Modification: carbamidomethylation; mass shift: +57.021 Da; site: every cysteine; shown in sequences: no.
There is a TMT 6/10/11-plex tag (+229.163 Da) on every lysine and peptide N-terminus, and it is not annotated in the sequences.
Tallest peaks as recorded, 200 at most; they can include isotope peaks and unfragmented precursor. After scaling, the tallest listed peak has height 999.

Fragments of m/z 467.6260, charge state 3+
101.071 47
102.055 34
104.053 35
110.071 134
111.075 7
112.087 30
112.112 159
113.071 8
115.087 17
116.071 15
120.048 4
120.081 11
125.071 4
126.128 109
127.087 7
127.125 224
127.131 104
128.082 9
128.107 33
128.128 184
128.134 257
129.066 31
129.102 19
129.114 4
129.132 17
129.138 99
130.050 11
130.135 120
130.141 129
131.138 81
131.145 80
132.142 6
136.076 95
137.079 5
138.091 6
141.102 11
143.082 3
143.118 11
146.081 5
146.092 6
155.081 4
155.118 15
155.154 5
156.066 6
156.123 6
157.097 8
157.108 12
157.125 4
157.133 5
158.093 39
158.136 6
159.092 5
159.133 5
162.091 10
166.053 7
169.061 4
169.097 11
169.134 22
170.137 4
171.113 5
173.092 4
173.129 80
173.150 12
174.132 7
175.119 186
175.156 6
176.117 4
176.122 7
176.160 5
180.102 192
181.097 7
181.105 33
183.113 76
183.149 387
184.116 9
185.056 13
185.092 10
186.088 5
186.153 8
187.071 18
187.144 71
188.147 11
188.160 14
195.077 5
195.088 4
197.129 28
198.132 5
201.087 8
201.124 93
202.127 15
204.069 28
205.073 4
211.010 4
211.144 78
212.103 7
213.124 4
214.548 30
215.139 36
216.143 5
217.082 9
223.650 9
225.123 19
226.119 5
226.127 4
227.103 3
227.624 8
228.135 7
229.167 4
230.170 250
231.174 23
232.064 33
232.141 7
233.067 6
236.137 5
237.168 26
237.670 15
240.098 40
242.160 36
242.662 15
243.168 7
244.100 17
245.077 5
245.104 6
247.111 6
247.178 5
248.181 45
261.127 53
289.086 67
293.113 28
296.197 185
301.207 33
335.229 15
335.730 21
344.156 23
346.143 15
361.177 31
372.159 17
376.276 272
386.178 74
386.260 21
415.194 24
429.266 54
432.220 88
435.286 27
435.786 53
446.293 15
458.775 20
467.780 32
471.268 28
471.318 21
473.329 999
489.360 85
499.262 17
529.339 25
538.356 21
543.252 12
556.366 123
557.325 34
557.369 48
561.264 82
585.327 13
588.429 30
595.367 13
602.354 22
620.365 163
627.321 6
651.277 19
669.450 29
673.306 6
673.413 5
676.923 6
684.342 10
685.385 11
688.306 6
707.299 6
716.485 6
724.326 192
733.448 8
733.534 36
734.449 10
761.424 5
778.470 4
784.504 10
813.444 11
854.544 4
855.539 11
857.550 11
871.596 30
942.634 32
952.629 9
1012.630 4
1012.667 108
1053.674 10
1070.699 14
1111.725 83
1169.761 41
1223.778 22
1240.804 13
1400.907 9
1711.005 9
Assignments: 376.276 y1, 489.360 y2, 588.429 y3, 716.485 y4, 301.207 b1, 429.266 b2, 557.325 b3, 685.385 b4, 813.444 b5, 101.071 immonium Q, 230.170 intact tag, 126.128 reporter, 127.125 reporter, 127.131 reporter, 128.128 reporter, 128.134 reporter, 129.132 reporter, 129.138 reporter, 130.135 reporter, 130.141 reporter, 131.138 reporter, 131.145 reporter, 132.142 reporter 13C, 231.174 intact tag 13C
Matches:
#1 AQQQQVLK (90%)
Modified residues: only the fixed ones
Theoretical neutral mass: 1399.8553 Da
Precursor error: +0.6 ppm
Explained intensity: 28%
Bond coverage: 7 of 7
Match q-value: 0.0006
From protein: Disks large homolog 5 (DLG5, Q8TDM6)
Residues: 284-291
Taxon: Homo sapiens

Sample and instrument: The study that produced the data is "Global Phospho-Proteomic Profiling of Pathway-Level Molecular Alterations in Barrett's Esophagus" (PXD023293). This sample is of Homo sapiens origin. Sample conditions: material: esophageal biopsy; multiplexed: Barrett's esophagus, paired adjacent normal and non-Barrett's control biopsies. Digestion was done with trypsin. Which instrument? Q Exactive HF-X. Peaks come from MaxQuant's processed lists, in which most multiply charged fragments are given as 1+.